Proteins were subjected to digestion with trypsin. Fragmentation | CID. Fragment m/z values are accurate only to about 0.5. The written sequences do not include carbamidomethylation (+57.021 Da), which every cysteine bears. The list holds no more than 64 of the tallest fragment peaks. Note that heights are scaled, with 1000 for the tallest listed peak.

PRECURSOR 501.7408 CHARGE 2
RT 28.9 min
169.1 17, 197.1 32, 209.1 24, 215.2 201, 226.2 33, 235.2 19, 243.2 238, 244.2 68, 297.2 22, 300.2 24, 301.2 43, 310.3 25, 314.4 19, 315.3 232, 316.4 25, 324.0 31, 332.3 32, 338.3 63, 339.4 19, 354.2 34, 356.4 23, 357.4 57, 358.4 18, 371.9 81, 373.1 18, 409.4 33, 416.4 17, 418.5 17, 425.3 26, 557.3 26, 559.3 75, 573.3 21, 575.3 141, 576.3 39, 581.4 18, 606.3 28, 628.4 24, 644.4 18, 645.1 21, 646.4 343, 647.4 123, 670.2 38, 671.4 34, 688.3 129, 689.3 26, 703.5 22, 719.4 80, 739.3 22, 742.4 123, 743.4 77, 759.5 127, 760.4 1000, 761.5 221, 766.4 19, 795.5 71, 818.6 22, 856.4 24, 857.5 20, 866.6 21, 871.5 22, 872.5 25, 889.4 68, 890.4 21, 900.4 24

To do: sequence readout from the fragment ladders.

The precursor ion at m/z 501.7408 carries charge 2+, so its neutral mass is 1001.467 Da.

For the y series, read from the C-terminus and start from water plus a proton (19.018):
y ion 315.3: +296.3 = an open gap
y ion 559.3: +244.0 = possibly D + E, or F + P, or L/I + M, or M(+15.99) + P (order not shown)
y ion 646.4: +87.1 = S
y ion 760.4: +114.0 = N
y ion 889.4: +129.0 = E
Interval from the last y ion to the full peptide (MH+): 113.1 = L/I

b fragments, read from the N-terminus, starting with one proton (1.007):
b2 243.2: +242.2 = possibly E + L/I, or K/Q + N (order not shown)
b ion 573.3: +330.1 = an open gap
b ion 688.3: +115.0 = D
b ion 856.4: +168.1 = possibly A + P (order not shown)
MH+ minus water minus the last b ion: 128.1 = K/Q

The complement of y 559.3 lies 129.1 from b 573.3: E

Combined: LENSED[168.1 Da](K/Q). These steps give only the mass of each gap. L stands for leucine or isoleucine, which have the same mass.

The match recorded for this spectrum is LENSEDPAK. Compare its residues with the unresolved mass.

The gap of 168.1 is PA, calculated 168.090.
Its calculated mass is 1001.467 Da, and the precursor gives 1001.467.

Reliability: firm, 99%
Explained peaks: 215.2: a2, 243.2: b2, 297.2: y3-H2O, 315.3: y3, 371.9: y7-H2O 2+, 559.3: y5, 573.3: b5, 628.4: y6-H2O, 646.4: y6, 647.4: y6 M+1, 670.2: b6-H2O, 688.3: b6, 689.3: b6 M+1, 742.4: y7-H2O, 760.4: y7, 761.5: y7 M+1, 856.4: b8, 871.5: y8-H2O, 872.5: y8-NH3, 889.4: y8, 890.4: y8 M+1